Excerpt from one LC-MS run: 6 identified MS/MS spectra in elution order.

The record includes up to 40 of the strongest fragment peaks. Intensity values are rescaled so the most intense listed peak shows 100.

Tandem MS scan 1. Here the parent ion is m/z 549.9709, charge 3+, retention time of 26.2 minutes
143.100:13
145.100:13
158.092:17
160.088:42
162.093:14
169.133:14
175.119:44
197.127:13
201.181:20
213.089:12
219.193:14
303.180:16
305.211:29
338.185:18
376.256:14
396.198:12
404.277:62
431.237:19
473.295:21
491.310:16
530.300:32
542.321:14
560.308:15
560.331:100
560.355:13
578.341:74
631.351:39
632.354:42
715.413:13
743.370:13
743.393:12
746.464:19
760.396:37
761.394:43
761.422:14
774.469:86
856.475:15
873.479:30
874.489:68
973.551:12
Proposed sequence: [+304.2054]-AEQQTADQLLAR
Posterior probability: 90%
Not ruled out: none
PTMs: an iTRAQ 8-plex tag on the N-terminus
Bonds covered: 4 of 11
Protein's organism: Mus musculus
Labelled peaks: 175.119 (y1) | 305.211 (intact tag) | 158.092 (y1-NH3) | 761.422 (b4) | 376.256 (b1) | 715.413 (y6) | 743.393 (b4-H2O)

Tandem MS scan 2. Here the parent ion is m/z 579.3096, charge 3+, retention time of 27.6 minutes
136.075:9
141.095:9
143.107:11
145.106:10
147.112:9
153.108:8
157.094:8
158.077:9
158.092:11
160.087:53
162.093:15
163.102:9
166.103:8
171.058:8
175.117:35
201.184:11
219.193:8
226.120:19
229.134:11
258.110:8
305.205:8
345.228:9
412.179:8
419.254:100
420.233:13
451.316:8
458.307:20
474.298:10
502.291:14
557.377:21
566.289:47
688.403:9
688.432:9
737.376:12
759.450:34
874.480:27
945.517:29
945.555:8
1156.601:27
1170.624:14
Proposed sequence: [+304.2054]-NM[+15.9949]PQADAMVLVAR
Posterior probability: 99%
Not ruled out: none
PTMs: an iTRAQ 8-plex tag on the N-terminus and oxidation on M2
Bonds covered: 9 of 12
Protein's organism: Mus musculus
Labelled peaks: 419.254 (b1) | 566.289 (b2) | 175.117 (y1) | 759.450 (y7) | 945.517 (y9) | 874.480 (y8) | 557.377 (y5) | 458.307 (y4) | 226.120 (PQ internal) | 502.291 (b2-CH4SO) | 1170.624 (y11) | 158.092 (y1-NH3) | 345.228 (y3) | 412.179 (PQAD internal) | 258.110 (ADA internal)

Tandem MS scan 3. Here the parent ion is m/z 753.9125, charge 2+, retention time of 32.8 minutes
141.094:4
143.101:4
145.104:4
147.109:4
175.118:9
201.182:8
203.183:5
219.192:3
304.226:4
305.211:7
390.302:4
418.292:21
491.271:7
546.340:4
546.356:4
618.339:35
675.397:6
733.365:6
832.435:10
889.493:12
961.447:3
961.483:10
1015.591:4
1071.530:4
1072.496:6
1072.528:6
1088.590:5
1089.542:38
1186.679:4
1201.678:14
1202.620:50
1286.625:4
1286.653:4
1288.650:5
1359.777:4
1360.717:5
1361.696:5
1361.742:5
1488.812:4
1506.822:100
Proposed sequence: [+304.2054]-IQEVDAQMLR
Posterior probability: 99%
Not ruled out: none
PTMs: an iTRAQ 8-plex tag on the N-terminus
Bonds covered: 7 of 9
Protein's organism: Mus musculus
Labelled peaks: 1506.822 (precursor) | 1089.542 (y9) | 618.339 (y5) | 889.493 (b5) | 961.483 (y8) | 832.435 (y7) | 175.118 (y1) | 305.211 (intact tag) | 675.397 (b3) | 733.365 (y6) | 1088.590 (b7) | 546.356 (b2) | 390.302 (a1) | 1071.530 (y9-H2O)

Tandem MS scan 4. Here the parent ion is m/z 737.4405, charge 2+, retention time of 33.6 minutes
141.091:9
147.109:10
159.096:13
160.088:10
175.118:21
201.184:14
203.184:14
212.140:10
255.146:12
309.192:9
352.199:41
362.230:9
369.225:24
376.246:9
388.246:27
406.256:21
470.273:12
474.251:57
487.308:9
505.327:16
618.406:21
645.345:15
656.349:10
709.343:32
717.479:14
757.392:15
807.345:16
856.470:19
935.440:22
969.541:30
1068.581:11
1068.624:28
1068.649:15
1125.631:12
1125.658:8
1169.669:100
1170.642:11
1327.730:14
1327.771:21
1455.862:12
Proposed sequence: [+304.2054]-TVLVTWTPPR
Posterior probability: 99%
Not ruled out: none
PTMs: an iTRAQ 8-plex tag on the N-terminus
Bonds covered: 8 of 9
Protein's organism: Mus musculus
Labelled peaks: 352.199 (y3-NH3) | 969.541 (y8) | 1068.624 (y9) | 369.225 (y3) | 406.256 (b1) | 618.406 (b3) | 175.118 (y1) | 856.470 (y7) | 505.327 (b2) | 757.392 (y6) | 717.479 (b4) | 255.146 (y2-NH3) | 470.273 (y4) | 656.349 (y5)

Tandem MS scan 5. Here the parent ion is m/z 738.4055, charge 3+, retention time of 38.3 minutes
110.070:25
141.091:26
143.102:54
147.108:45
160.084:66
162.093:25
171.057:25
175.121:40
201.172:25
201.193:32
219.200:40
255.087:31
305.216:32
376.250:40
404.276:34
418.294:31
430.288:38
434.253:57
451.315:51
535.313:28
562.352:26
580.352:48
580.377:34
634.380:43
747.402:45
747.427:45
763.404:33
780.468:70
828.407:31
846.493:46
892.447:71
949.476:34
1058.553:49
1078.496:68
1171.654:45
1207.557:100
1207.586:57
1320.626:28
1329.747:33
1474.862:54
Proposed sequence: [+304.2054]-ETVEEGEEIISLEK[+304.2054]
Posterior probability: 99%
Not ruled out: none
PTMs: an iTRAQ 8-plex tag on the N-terminus and an iTRAQ 8-plex tag on K14
Bonds covered: 12 of 13
Protein's organism: Mus musculus
Labelled peaks: 1207.557 (b8) | 892.447 (b5) | 780.468 (y4) | 1078.496 (b7) | 434.253 (b1) | 451.315 (y1) | 580.352 (y2) | 634.380 (b3) | 949.476 (b6) | 763.404 (b4) | 535.313 (b2) | 1320.626 (b9) | 562.352 (y2-H2O)

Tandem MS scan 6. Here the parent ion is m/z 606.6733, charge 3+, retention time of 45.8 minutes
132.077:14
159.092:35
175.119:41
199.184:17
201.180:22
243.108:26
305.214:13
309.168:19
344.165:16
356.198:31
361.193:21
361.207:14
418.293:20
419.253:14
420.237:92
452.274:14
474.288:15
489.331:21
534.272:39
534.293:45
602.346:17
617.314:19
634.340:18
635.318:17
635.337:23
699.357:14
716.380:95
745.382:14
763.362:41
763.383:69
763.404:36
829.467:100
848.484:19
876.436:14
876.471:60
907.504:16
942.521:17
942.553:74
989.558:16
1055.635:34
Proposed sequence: [+304.2054]-DNTQLLINQLWR
Posterior probability: 99%
Not ruled out: none
PTMs: an iTRAQ 8-plex tag on the N-terminus
Bonds covered: 11 of 11
Protein's organism: Mus musculus
Labelled peaks: 829.467 (y6) | 716.380 (y5) | 420.237 (b1) | 942.553 (y7) | 763.383 (b4) | 876.471 (b5) | 534.293 (b2) | 175.119 (y1) | 159.092 (imm(W)) | 1055.635 (y8) | 243.108 (NQ internal) | 635.337 (b3) | 361.193 (y2) | 617.314 (b3-H2O) | 848.484 (a5) | 602.346 (y4) | 989.558 (b6) | 344.165 (y2-NH3) | 474.288 (y3) | 699.357 (y5-NH3) | 745.382 (b4-H2O) | 305.214 (intact tag)

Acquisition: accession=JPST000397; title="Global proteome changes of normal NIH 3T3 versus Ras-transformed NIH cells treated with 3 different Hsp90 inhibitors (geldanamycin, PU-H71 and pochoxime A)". Source species: Mus musculus. The sample: material: cultured fibroblast cells; time: 24 h treatment; medium: DMEM with 10% fetal bovine serum; mixed in run: normal NIH-3T3 and Ras-transformed NIH-3T3 cells treated with vehicle (DMSO), geldanamycin, PU-H71 or pochoxime A. The proteins were cleaved with trypsin. The mass spectrometer was TripleTOF 5600.